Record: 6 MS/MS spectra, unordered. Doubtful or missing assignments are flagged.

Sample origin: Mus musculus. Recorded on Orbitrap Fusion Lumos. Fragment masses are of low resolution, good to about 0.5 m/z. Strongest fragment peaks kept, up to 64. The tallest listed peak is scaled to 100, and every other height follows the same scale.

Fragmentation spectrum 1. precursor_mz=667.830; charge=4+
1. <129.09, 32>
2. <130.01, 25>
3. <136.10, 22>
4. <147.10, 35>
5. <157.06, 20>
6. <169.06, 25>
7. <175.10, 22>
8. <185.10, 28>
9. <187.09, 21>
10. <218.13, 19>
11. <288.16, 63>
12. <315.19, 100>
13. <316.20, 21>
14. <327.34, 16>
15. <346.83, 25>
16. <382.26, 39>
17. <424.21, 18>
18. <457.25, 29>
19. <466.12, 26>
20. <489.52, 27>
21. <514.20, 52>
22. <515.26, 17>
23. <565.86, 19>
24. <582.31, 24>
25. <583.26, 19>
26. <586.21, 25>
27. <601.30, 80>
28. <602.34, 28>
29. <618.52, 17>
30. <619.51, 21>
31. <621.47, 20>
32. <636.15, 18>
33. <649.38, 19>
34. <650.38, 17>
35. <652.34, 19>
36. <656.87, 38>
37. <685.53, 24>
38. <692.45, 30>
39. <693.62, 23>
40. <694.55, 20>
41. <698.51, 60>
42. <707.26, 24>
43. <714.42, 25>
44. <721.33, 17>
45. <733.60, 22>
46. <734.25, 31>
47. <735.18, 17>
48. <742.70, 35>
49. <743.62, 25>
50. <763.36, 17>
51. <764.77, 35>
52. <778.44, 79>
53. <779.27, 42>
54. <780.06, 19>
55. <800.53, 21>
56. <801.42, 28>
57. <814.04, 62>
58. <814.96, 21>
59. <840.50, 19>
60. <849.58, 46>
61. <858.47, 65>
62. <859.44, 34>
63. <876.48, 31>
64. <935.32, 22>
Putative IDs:
1) GSQHS[+79.9663]PTRPAAAATAAAALGSLSGPGGAR, probability 85%
2) GS[+79.9663]QHSPTRPAAAATAAAALGSLSGPGGAR, probability 10%
Share of listed intensity explained: 38%; Bonds covered: 14 of 28; Protein: Glucocorticoid-induced transcript 1 protein (Glcci1, Q8K3I9); Order not shown by the fragments: G1-A12, P25-A28
Fragment ions (best match):
1. <129.09, 32> ?
2. <130.01, 25> ?
3. <136.10, 22> ?
4. <147.10, 35> ?
5. <157.06, 20> y1-H2O
6. <169.06, 25> ?
7. <175.10, 22> y1
8. <185.10, 28> ?
9. <187.09, 21> ?
10. <218.13, 19> ?
11. <288.16, 63> ?
12. <315.19, 100> ?
13. <316.20, 21> ?
14. <327.34, 16> ?
15. <346.83, 25> ?
16. <382.26, 39> ?
17. <424.21, 18> ?
18. <457.25, 29> y5
19. <466.12, 26> ?
20. <489.52, 27> ?
21. <514.20, 52> y6
22. <515.26, 17> y6 isotope
23. <565.86, 19> ?
24. <582.31, 24> ?
25. <583.26, 19> ?
26. <586.21, 25> ?
27. <601.30, 80> y7
28. <602.34, 28> y7 isotope
29. <618.52, 17> ?
30. <619.51, 21> ?
31. <621.47, 20> b12++
32. <636.15, 18> ?
33. <649.38, 19> ?
34. <650.38, 17> ?
35. <652.34, 19> ?
36. <656.87, 38> b13++
37. <685.53, 24> ?
38. <692.45, 30> ?
39. <693.62, 23> ?
40. <694.55, 20> ?
41. <698.51, 60> ?
42. <707.26, 24> b14++
43. <714.42, 25> y8
44. <721.33, 17> ?
45. <733.60, 22> ?
46. <734.25, 31> ?
47. <735.18, 17> ?
48. <742.70, 35> b15++
49. <743.62, 25> ?
50. <763.36, 17> ?
51. <764.77, 35> ?
52. <778.44, 79> b16++
53. <779.27, 42> ?
54. <780.06, 19> ?
55. <800.53, 21> b18-H3PO4++
56. <801.42, 28> y9
57. <814.04, 62> b17++
58. <814.96, 21> ?
59. <840.50, 19> b18-H2O++ or y10-H2O
60. <849.58, 46> b18++
61. <858.47, 65> y10
62. <859.44, 34> y10 isotope
63. <876.48, 31> ?
64. <935.32, 22> ?

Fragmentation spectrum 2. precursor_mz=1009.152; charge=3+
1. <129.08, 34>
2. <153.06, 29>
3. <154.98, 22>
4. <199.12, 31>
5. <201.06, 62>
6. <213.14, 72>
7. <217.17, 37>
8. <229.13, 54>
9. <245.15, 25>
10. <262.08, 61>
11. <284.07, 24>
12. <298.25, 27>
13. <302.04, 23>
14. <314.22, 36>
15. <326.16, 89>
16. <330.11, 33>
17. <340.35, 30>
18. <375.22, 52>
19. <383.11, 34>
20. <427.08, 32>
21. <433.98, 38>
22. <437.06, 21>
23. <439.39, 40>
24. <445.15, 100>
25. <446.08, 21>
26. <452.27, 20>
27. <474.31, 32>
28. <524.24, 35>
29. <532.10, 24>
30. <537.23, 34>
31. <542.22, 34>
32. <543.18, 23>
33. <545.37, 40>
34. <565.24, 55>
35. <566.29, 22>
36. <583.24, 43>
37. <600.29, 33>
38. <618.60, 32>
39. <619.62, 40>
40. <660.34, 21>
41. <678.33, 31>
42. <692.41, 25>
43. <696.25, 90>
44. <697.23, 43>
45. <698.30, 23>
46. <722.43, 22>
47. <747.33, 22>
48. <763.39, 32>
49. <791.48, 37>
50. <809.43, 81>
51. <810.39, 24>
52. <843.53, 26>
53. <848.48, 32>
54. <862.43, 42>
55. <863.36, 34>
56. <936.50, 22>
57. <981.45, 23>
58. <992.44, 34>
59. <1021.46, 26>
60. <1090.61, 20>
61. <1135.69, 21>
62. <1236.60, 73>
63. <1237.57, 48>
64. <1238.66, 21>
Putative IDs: no confident match

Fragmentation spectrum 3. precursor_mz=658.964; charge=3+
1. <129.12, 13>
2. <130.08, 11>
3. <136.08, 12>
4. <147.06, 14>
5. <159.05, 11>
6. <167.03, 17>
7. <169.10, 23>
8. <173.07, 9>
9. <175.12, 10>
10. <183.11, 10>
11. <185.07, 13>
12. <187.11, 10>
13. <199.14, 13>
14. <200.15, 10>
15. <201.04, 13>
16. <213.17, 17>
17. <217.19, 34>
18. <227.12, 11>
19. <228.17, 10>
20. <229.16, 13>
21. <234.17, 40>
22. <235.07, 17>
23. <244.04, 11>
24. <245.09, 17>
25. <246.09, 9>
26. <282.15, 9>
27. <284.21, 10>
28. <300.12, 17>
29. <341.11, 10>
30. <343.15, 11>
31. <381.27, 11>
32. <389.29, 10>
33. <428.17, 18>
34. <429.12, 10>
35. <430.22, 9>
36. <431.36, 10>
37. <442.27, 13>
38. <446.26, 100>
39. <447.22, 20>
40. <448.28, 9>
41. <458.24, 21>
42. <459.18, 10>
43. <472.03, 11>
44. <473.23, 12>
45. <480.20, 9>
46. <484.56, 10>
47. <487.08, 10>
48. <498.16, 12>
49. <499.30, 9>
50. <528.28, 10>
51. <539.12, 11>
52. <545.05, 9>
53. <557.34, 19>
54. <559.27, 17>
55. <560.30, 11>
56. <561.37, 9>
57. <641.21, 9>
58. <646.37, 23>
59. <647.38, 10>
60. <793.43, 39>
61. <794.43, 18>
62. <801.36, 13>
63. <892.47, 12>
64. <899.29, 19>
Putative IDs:
1) IMVGS[+79.9663]TDDPSVFSLPDSK, probability 60%
2) IMVGST[+79.9663]DDPSVFSLPDSK, probability 35%
Protein: 5'-AMP-activated protein kinase subunit beta-2 (Prkab2, Q6PAM0)
Fragment ions (best match):
1. <129.12, 13> y1-H2O
2. <130.08, 11> ?
3. <136.08, 12> ?
4. <147.06, 14> y1
5. <159.05, 11> ?
6. <167.03, 17> ?
7. <169.10, 23> ?
8. <173.07, 9> ?
9. <175.12, 10> ?
10. <183.11, 10> ?
11. <185.07, 13> ?
12. <187.11, 10> ?
13. <199.14, 13> ?
14. <200.15, 10> ?
15. <201.04, 13> ?
16. <213.17, 17> ?
17. <217.19, 34> a2
18. <227.12, 11> b2-H2O
19. <228.17, 10> ?
20. <229.16, 13> ?
21. <234.17, 40> y2
22. <235.07, 17> ?
23. <244.04, 11> ?
24. <245.09, 17> b2
25. <246.09, 9> ?
26. <282.15, 9> ?
27. <284.21, 10> ?
28. <300.12, 17> ?
29. <341.11, 10> ?
30. <343.15, 11> ?
31. <381.27, 11> ?
32. <389.29, 10> ?
33. <428.17, 18> y4-H2O
34. <429.12, 10> ?
35. <430.22, 9> ?
36. <431.36, 10> ?
37. <442.27, 13> ?
38. <446.26, 100> y4
39. <447.22, 20> y4 isotope
40. <448.28, 9> ?
41. <458.24, 21> ?
42. <459.18, 10> ?
43. <472.03, 11> ?
44. <473.23, 12> ?
45. <480.20, 9> ?
46. <484.56, 10> ?
47. <487.08, 10> ?
48. <498.16, 12> ?
49. <499.30, 9> ?
50. <528.28, 10> ?
51. <539.12, 11> ?
52. <545.05, 9> ?
53. <557.34, 19> ?
54. <559.27, 17> y5
55. <560.30, 11> ?
56. <561.37, 9> ?
57. <641.21, 9> ?
58. <646.37, 23> y6
59. <647.38, 10> y6 isotope
60. <793.43, 39> y7
61. <794.43, 18> y7 isotope
62. <801.36, 13> b8-H3PO4
63. <892.47, 12> y8
64. <899.29, 19> b8

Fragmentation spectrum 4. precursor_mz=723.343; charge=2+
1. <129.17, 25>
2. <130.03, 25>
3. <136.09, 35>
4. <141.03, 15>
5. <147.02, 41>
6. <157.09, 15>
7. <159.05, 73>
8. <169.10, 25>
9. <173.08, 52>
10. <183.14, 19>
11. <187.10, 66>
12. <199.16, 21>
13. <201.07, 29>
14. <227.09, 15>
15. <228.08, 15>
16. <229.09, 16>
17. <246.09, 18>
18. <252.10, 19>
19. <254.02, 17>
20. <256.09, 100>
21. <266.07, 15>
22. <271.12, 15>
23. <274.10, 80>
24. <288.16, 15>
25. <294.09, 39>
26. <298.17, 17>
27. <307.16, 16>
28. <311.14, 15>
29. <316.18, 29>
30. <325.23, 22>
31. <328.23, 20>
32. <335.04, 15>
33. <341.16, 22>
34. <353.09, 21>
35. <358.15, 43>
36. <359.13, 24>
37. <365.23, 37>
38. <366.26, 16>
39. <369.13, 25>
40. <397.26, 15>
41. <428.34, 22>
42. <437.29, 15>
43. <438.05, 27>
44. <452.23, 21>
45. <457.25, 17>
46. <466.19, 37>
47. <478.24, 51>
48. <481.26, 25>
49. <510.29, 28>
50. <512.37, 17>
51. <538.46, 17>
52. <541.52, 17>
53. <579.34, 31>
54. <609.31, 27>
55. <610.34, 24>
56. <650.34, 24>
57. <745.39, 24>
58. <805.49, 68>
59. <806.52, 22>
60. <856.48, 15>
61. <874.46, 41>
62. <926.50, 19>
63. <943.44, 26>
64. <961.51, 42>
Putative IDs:
1) DASLSS[+79.9663]PVMLAFK, probability 95%
Share of listed intensity explained: 43%; Bonds covered: 8 of 12; Protein: Translin-associated protein X (Tsnax, Q9QZE7); Order not shown by the fragments: D1-A2, L4-S6, P7-V8
Fragment ions:
1. <129.17, 25> ?
2. <130.03, 25> y1-NH3
3. <136.09, 35> ?
4. <141.03, 15> ?
5. <147.02, 41> y1
6. <157.09, 15> ?
7. <159.05, 73> a2
8. <169.10, 25> b2-H2O
9. <173.08, 52> ?
10. <183.14, 19> ?
11. <187.10, 66> b2
12. <199.16, 21> ?
13. <201.07, 29> ?
14. <227.09, 15> ?
15. <228.08, 15> ?
16. <229.09, 16> ?
17. <246.09, 18> a3
18. <252.10, 19> ?
19. <254.02, 17> ?
20. <256.09, 100> b3-H2O
21. <266.07, 15> ?
22. <271.12, 15> ?
23. <274.10, 80> b3
24. <288.16, 15> ?
25. <294.09, 39> y2
26. <298.17, 17> ?
27. <307.16, 16> ?
28. <311.14, 15> ?
29. <316.18, 29> ?
30. <325.23, 22> ?
31. <328.23, 20> ?
32. <335.04, 15> ?
33. <341.16, 22> ?
34. <353.09, 21> ?
35. <358.15, 43> ?
36. <359.13, 24> ?
37. <365.23, 37> y3
38. <366.26, 16> ?
39. <369.13, 25> b4-H2O
40. <397.26, 15> ?
41. <428.34, 22> ?
42. <437.29, 15> ?
43. <438.05, 27> ?
44. <452.23, 21> ?
45. <457.25, 17> ?
46. <466.19, 37> ?
47. <478.24, 51> y4
48. <481.26, 25> ?
49. <510.29, 28> ?
50. <512.37, 17> ?
51. <538.46, 17> ?
52. <541.52, 17> ?
53. <579.34, 31> ?
54. <609.31, 27> y5
55. <610.34, 24> ?
56. <650.34, 24> ?
57. <745.39, 24> ?
58. <805.49, 68> y7
59. <806.52, 22> y7 isotope
60. <856.48, 15> ?
61. <874.46, 41> y8-H3PO4
62. <926.50, 19> ?
63. <943.44, 26> ?
64. <961.51, 42> y9-H3PO4

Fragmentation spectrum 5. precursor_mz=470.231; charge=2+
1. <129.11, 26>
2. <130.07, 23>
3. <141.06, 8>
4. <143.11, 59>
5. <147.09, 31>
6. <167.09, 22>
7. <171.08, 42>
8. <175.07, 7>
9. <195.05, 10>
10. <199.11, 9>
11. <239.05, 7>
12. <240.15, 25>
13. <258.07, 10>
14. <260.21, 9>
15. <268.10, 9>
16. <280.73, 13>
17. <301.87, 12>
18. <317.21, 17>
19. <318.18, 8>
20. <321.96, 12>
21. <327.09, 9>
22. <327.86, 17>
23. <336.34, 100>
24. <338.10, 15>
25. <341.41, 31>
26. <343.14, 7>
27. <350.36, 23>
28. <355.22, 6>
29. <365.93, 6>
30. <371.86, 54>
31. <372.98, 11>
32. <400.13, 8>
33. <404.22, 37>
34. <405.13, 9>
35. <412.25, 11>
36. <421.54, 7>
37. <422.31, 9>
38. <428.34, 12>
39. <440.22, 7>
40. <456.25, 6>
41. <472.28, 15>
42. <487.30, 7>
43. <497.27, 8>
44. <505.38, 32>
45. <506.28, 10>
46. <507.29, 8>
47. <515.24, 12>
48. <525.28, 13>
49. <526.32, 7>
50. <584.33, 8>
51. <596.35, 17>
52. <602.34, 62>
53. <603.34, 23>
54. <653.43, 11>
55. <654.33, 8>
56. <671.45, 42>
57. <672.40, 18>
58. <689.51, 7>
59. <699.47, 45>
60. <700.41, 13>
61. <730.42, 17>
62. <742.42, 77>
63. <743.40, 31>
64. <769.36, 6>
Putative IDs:
1) VAS[+79.9663]PTSGLK, probability 99%
Share of listed intensity explained: 62%; Bonds covered: 7 of 8; Protein: Insulin receptor substrate 2 (Irs2, P81122); Order not shown by the fragments: V1-A2
Fragment ions:
1. <129.11, 26> y1-H2O
2. <130.07, 23> ?
3. <141.06, 8> ?
4. <143.11, 59> a2
5. <147.09, 31> y1
6. <167.09, 22> ?
7. <171.08, 42> b2
8. <175.07, 7> ?
9. <195.05, 10> ?
10. <199.11, 9> ?
11. <239.05, 7> ?
12. <240.15, 25> b3-H3PO4
13. <258.07, 10> ?
14. <260.21, 9> y2
15. <268.10, 9> ?
16. <280.73, 13> ?
17. <301.87, 12> y6++
18. <317.21, 17> y3
19. <318.18, 8> ?
20. <321.96, 12> ?
21. <327.09, 9> ?
22. <327.86, 17> ?
23. <336.34, 100> y7-H3PO4++
24. <338.10, 15> b3
25. <341.41, 31> ?
26. <343.14, 7> ?
27. <350.36, 23> ?
28. <355.22, 6> ?
29. <365.93, 6> ?
30. <371.86, 54> y8-H3PO4++
31. <372.98, 11> ?
32. <400.13, 8> ?
33. <404.22, 37> y4
34. <405.13, 9> y4 isotope
35. <412.25, 11> ?
36. <421.54, 7> ?
37. <422.31, 9> ?
38. <428.34, 12> ?
39. <440.22, 7> ?
40. <456.25, 6> ?
41. <472.28, 15> ?
42. <487.30, 7> y5-H2O
43. <497.27, 8> ?
44. <505.38, 32> y5
45. <506.28, 10> y5 isotope
46. <507.29, 8> ?
47. <515.24, 12> ?
48. <525.28, 13> b6-H3PO4
49. <526.32, 7> ?
50. <584.33, 8> y6-H2O
51. <596.35, 17> ?
52. <602.34, 62> y6
53. <603.34, 23> y6 isotope
54. <653.43, 11> ?
55. <654.33, 8> ?
56. <671.45, 42> y7-H3PO4
57. <672.40, 18> y7-H3PO4 isotope
58. <689.51, 7> ?
59. <699.47, 45> ?
60. <700.41, 13> ?
61. <730.42, 17> ?
62. <742.42, 77> y8-H3PO4
63. <743.40, 31> y8-H3PO4 isotope
64. <769.36, 6> y7

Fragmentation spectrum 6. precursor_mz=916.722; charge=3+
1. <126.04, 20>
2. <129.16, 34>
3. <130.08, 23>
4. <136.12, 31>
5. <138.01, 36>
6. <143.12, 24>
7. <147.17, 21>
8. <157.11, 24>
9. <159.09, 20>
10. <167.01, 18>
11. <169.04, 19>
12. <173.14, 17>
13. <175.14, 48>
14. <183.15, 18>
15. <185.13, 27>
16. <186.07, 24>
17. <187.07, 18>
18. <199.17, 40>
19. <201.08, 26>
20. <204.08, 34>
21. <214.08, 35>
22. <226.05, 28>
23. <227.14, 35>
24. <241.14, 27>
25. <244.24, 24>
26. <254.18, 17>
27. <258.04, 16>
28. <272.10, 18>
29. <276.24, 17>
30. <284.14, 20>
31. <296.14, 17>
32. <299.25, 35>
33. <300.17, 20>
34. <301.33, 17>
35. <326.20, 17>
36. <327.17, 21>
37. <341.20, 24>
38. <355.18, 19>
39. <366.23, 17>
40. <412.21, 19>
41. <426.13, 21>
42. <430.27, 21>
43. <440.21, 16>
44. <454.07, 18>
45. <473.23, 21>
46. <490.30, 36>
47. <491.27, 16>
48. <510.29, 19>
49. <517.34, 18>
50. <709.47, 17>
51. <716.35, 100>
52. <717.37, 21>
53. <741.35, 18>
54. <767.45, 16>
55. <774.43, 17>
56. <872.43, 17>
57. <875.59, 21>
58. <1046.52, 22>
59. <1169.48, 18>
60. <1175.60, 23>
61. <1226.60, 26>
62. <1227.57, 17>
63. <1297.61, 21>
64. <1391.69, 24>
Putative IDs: unidentified